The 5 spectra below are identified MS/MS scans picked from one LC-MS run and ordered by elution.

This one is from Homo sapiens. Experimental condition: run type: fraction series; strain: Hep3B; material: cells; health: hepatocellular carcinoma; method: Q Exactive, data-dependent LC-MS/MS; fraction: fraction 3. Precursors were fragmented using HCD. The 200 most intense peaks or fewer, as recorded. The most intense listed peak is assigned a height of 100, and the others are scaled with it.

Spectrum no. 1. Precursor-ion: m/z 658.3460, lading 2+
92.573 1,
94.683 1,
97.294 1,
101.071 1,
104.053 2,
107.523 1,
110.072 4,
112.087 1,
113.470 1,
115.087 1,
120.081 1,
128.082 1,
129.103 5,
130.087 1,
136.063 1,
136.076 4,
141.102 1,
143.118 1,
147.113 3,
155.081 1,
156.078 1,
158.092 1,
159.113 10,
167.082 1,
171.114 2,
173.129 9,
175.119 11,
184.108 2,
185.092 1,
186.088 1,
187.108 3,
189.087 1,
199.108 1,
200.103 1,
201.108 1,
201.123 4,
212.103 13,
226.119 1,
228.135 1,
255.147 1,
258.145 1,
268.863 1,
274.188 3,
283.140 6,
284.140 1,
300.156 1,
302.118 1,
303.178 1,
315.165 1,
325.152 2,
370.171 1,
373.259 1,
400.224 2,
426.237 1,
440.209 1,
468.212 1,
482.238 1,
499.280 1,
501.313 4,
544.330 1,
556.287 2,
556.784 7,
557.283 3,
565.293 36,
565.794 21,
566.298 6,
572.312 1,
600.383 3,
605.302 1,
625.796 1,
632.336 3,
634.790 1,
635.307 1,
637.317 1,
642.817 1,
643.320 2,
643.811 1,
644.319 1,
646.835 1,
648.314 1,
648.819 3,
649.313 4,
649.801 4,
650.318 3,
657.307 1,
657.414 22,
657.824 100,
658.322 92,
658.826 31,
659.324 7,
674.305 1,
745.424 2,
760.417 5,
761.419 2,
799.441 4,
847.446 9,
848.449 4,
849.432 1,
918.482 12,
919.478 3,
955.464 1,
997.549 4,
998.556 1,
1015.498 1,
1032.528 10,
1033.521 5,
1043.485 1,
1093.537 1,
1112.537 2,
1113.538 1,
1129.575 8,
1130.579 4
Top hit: SVPNASC(cam)VQVVR
Probability: 99%
Not ruled out: none
Modified residues: carbamidomethylation on C7
Formula: C54H94N18O18S
Intensity explained: 35%
Measured neutral mass: 1314.677 Da
Fragment ions: 565.293 -> y10^2, 565.794 -> y10^2+i, 212.103 -> int. PN, 918.482 -> y8, 175.119 -> y1, 1032.528 -> y9, 159.113 -> a2, 847.446 -> y7, 1129.575 -> y10, 556.784 -> y10-NH3^2, 566.298 -> y10^2+2i, 283.140 -> int. PNA, 760.417 -> y6, 501.313 -> y4, 1130.579 -> y10+i, 848.449 -> y7+i, 187.108 -> b2, 600.383 -> y5, 557.283 -> y10-NH3^2+i, 919.478 -> y8+i, 274.188 -> y2, 556.287 -> y10-H2O^2, 761.419 -> y6+i, 184.108 -> int. PN-CO, 228.135 -> int. VQ, 370.171 -> int. PNAS, 101.071 -> imm(Q), 158.092 -> y1-NH3, 373.259 -> y3, 112.087 -> imm(R-NH3), 1015.498 -> y9-NH3, 284.140 -> int. PNA+i, 186.088 -> int. NA

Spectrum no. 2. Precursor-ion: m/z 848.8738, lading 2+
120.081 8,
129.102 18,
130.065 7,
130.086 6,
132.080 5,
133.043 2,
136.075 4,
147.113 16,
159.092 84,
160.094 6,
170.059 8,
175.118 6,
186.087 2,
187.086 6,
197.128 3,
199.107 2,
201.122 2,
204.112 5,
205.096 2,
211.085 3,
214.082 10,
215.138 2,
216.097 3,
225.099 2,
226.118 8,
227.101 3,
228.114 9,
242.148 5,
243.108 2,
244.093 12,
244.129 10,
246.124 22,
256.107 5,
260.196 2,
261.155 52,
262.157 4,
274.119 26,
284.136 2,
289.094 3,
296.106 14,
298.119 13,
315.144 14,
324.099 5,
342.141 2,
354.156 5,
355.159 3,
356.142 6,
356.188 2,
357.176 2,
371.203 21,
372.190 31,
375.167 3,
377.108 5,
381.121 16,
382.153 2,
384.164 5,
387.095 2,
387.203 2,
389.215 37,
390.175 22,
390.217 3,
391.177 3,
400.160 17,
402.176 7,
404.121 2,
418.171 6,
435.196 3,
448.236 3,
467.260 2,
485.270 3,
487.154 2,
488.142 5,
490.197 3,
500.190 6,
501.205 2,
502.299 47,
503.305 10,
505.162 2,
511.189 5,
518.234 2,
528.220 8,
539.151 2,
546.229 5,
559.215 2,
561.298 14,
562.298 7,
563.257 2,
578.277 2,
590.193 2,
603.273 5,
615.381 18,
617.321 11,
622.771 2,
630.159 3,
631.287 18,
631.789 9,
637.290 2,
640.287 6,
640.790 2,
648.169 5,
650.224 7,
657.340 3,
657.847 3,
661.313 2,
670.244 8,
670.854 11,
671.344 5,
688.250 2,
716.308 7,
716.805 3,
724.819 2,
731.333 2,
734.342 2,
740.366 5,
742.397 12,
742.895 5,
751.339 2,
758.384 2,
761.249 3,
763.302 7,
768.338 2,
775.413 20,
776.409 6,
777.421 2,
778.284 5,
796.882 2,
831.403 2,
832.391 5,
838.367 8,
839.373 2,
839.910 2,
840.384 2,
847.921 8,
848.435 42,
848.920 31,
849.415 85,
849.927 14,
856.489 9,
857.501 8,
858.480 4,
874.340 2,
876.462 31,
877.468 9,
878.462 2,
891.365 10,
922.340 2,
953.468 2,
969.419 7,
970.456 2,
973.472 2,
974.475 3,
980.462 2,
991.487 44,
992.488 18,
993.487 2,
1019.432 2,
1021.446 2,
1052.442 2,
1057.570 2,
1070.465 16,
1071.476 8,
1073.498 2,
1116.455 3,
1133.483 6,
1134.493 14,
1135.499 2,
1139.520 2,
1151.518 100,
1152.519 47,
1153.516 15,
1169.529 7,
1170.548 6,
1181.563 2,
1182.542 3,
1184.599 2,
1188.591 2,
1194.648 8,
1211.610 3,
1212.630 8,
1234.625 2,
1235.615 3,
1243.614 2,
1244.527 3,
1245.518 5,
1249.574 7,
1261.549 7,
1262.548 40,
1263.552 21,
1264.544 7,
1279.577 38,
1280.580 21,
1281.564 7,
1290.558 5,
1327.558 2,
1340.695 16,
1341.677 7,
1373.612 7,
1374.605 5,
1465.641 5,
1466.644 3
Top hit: GSSWQC(cam)DTC(cam)LLQNK
Probability: 99%
Not ruled out: none
Modified residues: carbamidomethylation on C6 and carbamidomethylation on C9
Formula: C69H109N21O25S2
Intensity explained: 56%
Measured neutral mass: 1695.733 Da
Fragment ions: 1151.518 -> y9, 159.092 -> imm(W), 261.155 -> y2, 502.299 -> y4, 1152.519 -> y9+i, 991.487 -> y8, 1262.548 -> y10-NH3, 1279.577 -> y10, 389.215 -> y3, 372.190 -> y3-NH3, 876.462 -> y7, 274.119 -> int. SW, 246.124 -> int. SW-CO, 390.175 -> a4, 1280.580 -> y10+i, 1263.552 -> y10-NH3+i, 371.203 -> y3-H2O, 775.413 -> y6, 129.102 -> y1-H2O, 992.488 -> y8+i, 631.287 -> y10-H2O^2, 615.381 -> y5, 400.160 -> b4-H2O, 147.113 -> y1, 1153.516 -> y9+2i, 1134.493 -> y9-NH3, 315.144 -> int. WQ, 503.305 -> y4+i, 214.082 -> b3-H2O, 244.129 -> y2-NH3, 631.789 -> y10-H2O^2+i, 877.468 -> y7+i, 528.220 -> b5-H2O, 402.176 -> int. SWQ, 418.171 -> b4, 130.086 -> y1-NH3, 640.287 -> y10^2, 160.094 -> imm(W)+i, 256.107 -> int. SW-H2O, 242.148 -> int. LQ, 546.229 -> b5, 384.164 -> int. SWQ-H2O, 262.157 -> y2+i, 390.217 -> y3+i, 289.094 -> int. QC(cam), 485.270 -> y4-NH3, 490.197 -> int. DTC(cam)L, 391.177 -> a4+i, 375.167 -> int. TC(cam)L, 768.338 -> y12-NH3^2, 758.384 -> y6-NH3, 922.340 -> b8, 993.487 -> y8+2i, 243.108 -> int. QN, 387.203 -> int. C(cam)LL, 724.819 -> y11-NH3^2, 518.234 -> a5, 688.250 -> b6-H2O, 133.043 -> imm(C(cam)), 973.472 -> y8-H2O, 404.121 -> int. QC(cam)D, 1135.499 -> y9-NH3+i, 640.790 -> y10^2+i

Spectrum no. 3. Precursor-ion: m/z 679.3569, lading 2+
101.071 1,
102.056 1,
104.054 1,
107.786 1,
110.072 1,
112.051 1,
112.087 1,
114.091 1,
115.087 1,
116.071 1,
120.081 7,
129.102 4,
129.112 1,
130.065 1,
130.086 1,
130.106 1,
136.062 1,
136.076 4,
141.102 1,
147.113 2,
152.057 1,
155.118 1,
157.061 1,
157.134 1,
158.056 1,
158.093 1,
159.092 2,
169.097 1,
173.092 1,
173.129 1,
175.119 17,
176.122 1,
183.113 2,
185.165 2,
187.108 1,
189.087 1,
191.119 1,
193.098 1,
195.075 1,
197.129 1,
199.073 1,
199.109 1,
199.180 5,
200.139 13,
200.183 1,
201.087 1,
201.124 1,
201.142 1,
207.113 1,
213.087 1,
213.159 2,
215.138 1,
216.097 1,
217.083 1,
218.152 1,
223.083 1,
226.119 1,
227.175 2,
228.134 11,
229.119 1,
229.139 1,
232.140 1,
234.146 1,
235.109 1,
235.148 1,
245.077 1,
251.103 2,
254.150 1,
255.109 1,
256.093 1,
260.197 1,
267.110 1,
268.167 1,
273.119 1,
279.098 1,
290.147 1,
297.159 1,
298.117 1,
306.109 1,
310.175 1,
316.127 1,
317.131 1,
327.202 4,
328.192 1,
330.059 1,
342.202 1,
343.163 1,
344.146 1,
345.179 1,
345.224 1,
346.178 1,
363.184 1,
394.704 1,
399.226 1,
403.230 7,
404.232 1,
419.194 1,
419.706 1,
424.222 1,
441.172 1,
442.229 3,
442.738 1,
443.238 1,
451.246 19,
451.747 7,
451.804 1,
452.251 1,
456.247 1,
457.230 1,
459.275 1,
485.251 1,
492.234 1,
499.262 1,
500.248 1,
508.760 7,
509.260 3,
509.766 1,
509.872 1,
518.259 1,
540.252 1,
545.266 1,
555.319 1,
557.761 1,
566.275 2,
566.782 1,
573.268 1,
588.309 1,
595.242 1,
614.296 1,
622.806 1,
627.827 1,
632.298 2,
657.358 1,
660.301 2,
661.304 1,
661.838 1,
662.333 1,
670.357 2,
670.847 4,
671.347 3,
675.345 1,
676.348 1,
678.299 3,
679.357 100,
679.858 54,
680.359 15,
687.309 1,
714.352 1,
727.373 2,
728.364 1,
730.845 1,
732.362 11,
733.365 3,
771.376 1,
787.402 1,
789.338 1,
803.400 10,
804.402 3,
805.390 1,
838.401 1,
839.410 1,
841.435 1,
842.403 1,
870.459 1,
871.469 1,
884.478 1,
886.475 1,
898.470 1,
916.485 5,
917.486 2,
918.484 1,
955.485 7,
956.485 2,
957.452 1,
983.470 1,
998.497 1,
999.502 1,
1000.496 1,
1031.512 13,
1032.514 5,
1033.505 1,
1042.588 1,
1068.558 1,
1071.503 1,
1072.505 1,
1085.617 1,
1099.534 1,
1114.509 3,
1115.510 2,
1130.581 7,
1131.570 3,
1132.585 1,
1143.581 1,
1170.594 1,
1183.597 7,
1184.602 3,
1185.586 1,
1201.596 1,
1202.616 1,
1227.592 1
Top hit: NLVDLAGSENIGR
Probability: 99%
Not ruled out: none
Modified residues: none
Formula: C56H96N18O21
Intensity explained: 65%
Measured neutral mass: 1356.699 Da
Fragment ions: 679.357 -> parent^2, 679.858 -> parent^2+i, 175.119 -> y1, 680.359 -> parent^2+2i, 200.139 -> a2, 1031.512 -> y10, 228.134 -> b2, 732.362 -> y7, 803.400 -> y8, 1130.581 -> y11, 1183.597 -> b12, 916.485 -> y9, 1032.514 -> y10+i, 327.202 -> b3, 670.847 -> parent-NH3^2, 1184.602 -> b12+i, 804.402 -> y8+i, 733.365 -> y7+i, 671.347 -> parent-NH3^2+i, 442.229 -> b4, 185.165 -> int. LV-CO, 670.357 -> parent-H2O^2, 213.159 -> int. LV, 917.486 -> y9+i, 201.124 -> int. DL-CO, 232.140 -> y2, 675.345 -> y6, 102.056 -> imm(E), 112.087 -> imm(R-NH3), 229.119 -> int. DL, 158.093 -> y1-NH3, 588.309 -> y5, 176.122 -> y1+i, 676.348 -> y6+i, 714.352 -> y7-H2O, 199.073 -> int. SE-H2O, 918.484 -> y9+2i, 229.139 -> b2+i, 310.175 -> b3-NH3, 216.097 -> int. AGS, 189.087 -> int. SE-CO, 345.224 -> y3, 217.083 -> int. SE, 898.470 -> y9-H2O, 129.112 -> imm(R), 424.222 -> b4-H2O, 555.319 -> b5, 399.226 -> int. VDLA

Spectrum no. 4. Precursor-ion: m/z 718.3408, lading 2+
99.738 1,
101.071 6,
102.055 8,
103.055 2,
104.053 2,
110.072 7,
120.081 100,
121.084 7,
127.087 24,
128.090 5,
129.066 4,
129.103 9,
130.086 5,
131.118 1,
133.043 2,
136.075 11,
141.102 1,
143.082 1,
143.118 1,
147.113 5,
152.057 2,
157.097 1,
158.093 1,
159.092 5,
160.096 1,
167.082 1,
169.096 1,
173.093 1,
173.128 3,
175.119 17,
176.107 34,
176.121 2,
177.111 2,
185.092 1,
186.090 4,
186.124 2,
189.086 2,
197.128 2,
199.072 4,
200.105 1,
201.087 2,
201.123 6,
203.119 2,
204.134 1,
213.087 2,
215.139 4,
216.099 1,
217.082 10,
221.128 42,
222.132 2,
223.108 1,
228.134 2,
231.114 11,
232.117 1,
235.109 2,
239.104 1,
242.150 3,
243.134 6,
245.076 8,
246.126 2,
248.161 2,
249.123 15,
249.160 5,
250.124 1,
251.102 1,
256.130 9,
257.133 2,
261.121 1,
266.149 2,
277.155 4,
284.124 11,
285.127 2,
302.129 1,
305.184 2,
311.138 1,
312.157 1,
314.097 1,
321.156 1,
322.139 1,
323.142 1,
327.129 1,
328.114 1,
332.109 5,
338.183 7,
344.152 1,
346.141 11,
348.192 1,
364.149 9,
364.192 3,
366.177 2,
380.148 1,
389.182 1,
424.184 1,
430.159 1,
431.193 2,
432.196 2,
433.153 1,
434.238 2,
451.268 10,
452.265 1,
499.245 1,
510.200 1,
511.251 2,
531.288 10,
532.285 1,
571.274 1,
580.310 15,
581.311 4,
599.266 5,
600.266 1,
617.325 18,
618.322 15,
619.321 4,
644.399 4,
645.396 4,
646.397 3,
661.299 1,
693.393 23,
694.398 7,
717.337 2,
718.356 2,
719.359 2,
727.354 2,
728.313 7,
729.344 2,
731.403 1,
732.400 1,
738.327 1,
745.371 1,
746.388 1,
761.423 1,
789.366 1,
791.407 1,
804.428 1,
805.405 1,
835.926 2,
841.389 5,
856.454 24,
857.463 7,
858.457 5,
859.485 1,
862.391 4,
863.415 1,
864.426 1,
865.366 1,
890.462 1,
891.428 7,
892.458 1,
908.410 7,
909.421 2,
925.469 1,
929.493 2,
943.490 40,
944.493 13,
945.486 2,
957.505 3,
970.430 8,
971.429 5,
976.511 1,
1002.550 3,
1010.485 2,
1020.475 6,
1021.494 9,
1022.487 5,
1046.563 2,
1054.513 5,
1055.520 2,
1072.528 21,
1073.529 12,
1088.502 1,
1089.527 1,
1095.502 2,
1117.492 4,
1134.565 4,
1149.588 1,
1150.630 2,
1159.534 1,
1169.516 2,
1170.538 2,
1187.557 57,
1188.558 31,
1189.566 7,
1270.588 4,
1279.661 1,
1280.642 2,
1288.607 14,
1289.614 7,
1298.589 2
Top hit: FTDESYLELYR
Probability: 99%
Not ruled out: none
Modified residues: none
Formula: C66H94N14O22
Intensity explained: 59%
Measured neutral mass: 1434.667 Da
Fragment ions: 120.081 -> imm(F), 1187.557 -> y9, 221.128 -> a2, 943.490 -> y7, 1188.558 -> y9+i, 856.454 -> y6, 693.393 -> y5, 1072.528 -> y8, 175.119 -> y1, 580.310 -> y4, 249.123 -> b2, 1288.607 -> y10, 944.493 -> y7+i, 1073.529 -> y8+i, 136.075 -> imm(Y), 231.114 -> b2-H2O, 346.141 -> b3-H2O, 217.082 -> int. TD, 451.268 -> y3, 364.149 -> b3, 102.055 -> imm(E), 245.076 -> int. DE, 857.463 -> y6+i, 694.398 -> y5+i, 1189.566 -> y9+2i, 1289.614 -> y10+i, 121.084 -> imm(F)+i, 338.183 -> y2, 243.134 -> int. LE, 1054.513 -> y8-H2O, 332.109 -> int. DES, 249.160 -> int. YL-CO, 215.139 -> int. LE-CO, 277.155 -> int. YL, 199.072 -> int. TD-H2O, 581.311 -> y4+i, 1270.588 -> y10-H2O, 1170.538 -> y9-NH3, 222.132 -> a2+i, 434.238 -> y3-NH3, 189.086 -> int. TD-CO, 176.121 -> y1+i, 1055.520 -> y8-H2O+i, 251.102 -> int. SY, 314.097 -> int. DES-H2O, 232.117 -> b2-H2O+i, 158.093 -> y1-NH3, 925.469 -> y7-H2O, 321.156 -> y2-NH3, 250.124 -> b2+i, 380.148 -> int. ESY, 223.108 -> int. SY-CO

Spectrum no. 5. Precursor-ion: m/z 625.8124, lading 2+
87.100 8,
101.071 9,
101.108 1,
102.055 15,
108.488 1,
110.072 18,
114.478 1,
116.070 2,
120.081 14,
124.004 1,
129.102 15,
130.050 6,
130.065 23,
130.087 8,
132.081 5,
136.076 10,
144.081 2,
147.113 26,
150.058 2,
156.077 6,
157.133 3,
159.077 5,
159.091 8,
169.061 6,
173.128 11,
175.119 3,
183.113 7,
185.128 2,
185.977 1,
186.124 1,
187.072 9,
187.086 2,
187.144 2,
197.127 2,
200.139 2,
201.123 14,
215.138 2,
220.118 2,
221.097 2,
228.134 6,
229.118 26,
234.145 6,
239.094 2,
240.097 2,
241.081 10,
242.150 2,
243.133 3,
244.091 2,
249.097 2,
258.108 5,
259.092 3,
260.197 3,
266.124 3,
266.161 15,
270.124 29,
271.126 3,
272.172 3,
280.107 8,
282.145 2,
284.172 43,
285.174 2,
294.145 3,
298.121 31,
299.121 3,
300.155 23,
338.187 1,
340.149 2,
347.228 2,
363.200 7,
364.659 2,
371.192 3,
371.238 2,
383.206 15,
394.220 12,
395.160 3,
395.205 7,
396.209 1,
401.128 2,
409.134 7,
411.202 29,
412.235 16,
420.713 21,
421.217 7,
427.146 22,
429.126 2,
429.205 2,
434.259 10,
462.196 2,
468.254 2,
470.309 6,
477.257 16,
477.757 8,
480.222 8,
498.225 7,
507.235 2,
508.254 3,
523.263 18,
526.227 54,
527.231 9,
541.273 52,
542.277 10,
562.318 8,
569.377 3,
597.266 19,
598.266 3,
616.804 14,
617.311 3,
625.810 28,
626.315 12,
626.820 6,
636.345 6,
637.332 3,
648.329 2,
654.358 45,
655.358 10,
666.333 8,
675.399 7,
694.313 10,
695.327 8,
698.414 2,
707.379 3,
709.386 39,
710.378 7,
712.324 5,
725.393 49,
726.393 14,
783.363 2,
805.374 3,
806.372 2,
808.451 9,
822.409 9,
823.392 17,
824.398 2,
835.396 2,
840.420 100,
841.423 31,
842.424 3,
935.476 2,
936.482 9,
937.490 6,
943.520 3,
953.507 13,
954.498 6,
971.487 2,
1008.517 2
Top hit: (pyro)-QWIDAIEQHK
Probability: 99%
Not ruled out: none
Modified residues: cyclisation to pyroglutamate on the N-terminus
Formula: C57H83N15O17
Intensity explained: 72%
Measured neutral mass: 1249.610 Da
Fragment ions: 840.420 -> y7, 526.227 -> b4, 541.273 -> y4, 725.393 -> y6, 654.358 -> y5, 284.172 -> y2, 298.121 -> b2, 841.423 -> y7+i, 270.124 -> a2, 411.202 -> b3, 625.810 -> parent^2, 229.118 -> int. ID, 147.113 -> y1, 300.155 -> int. IDA, 420.713 -> y7^2, 597.266 -> b5, 110.072 -> imm(H), 523.263 -> y4-H2O, 823.392 -> y7-NH3, 477.257 -> y8^2, 102.055 -> imm(E), 266.161 -> y2-H2O, 383.206 -> a3, 129.102 -> y1-H2O, 201.123 -> int. ID-CO, 726.393 -> y6+i, 616.804 -> parent-H2O^2, 953.507 -> y8, 394.220 -> y3-H2O, 626.315 -> parent^2+i, 542.277 -> y4+i, 655.358 -> y5+i, 187.072 -> int. DA, 101.071 -> imm(Q), 822.409 -> y7-H2O, 527.231 -> b4+i, 936.482 -> y8-NH3, 280.107 -> b2-H2O, 130.087 -> y1-NH3, 159.091 -> imm(W), 477.757 -> y8^2+i, 395.205 -> y3-NH3, 363.200 -> y6^2, 421.217 -> y7^2+i, 937.490 -> y8-NH3+i, 636.345 -> y5-H2O, 626.820 -> parent^2+2i, 258.108 -> int. EQ, 159.077 -> int. DA-CO, 842.424 -> y7+2i, 157.133 -> int. AI-CO, 598.266 -> b5+i, 299.121 -> b2+i, 707.379 -> y6-H2O, 617.311 -> parent-H2O^2+i, 271.126 -> a2+i, 371.192 -> int. IEQ, 243.133 -> int. IE, 637.332 -> y5-NH3, 266.124 -> int. QH, 508.254 -> int. IEQH, 240.097 -> int. EQ-H2O, 285.174 -> y2+i, 185.128 -> int. AI, 468.254 -> y8-H2O^2, 215.138 -> int. IE-CO, 824.398 -> y7-NH3+i, 396.209 -> y3-NH3+i, 101.108 -> imm(K)